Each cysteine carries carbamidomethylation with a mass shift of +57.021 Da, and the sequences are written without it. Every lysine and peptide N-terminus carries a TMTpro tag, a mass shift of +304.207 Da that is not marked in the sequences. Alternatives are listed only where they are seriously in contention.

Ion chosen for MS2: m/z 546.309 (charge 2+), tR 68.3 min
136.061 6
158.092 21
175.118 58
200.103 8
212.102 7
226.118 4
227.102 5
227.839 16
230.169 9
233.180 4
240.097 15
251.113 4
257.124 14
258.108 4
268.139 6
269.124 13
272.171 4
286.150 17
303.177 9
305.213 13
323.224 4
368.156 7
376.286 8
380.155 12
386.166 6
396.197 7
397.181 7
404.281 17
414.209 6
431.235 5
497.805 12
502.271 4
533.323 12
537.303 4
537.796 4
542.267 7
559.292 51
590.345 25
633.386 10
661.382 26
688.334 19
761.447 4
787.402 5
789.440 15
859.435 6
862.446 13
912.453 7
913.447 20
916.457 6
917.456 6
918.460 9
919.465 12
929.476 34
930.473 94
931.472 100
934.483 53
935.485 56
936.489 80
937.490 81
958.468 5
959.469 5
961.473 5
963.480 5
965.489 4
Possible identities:
  VEGAQQR | very high, 99%
Mods: only the fixed ones; Calculated mass: 1090.6056 Da; Share of listed intensity explained: 33%; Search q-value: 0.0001; Protein: Proton-transporting V-type ATPase complex assembly regulator TMEM9 (TMEM9, Q9P0T7); Position in protein: 157-163; Organism: Homo sapiens; Measured neutral mass: 1090.603 Da; Order not fixed by the main ion series: none
Peak annotations: 175.12 y1 +R; 303.18 y2 +Q; 431.24 y3 +Q; 502.27 y4 +A; 559.29 y5 +G; 688.33 y6 +E; 404.28 b1 +V; 533.32 b2 +E; 590.35 b3 +G; 661.38 b4 +A; 789.44 b5 +Q; 158.09 y1-17; 286.15 y2-17; 414.21 y3-17; 542.27 y5-17; 376.29 a1; 633.39 a4; 761.45 a5; 537.30 parent-18^2; 537.80 parent-17^2; 240.10 int. EGA-18; 257.12 int. GAQ; 258.11 int. EGA; 386.17 int. EGAQ; 305.21 whole tag

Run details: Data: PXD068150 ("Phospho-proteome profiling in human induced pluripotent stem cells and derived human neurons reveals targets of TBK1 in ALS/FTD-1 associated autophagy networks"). Species of origin: Homo sapiens. Enzyme used for proteolysis: trypsin. MS2 fragmentation method: HCD.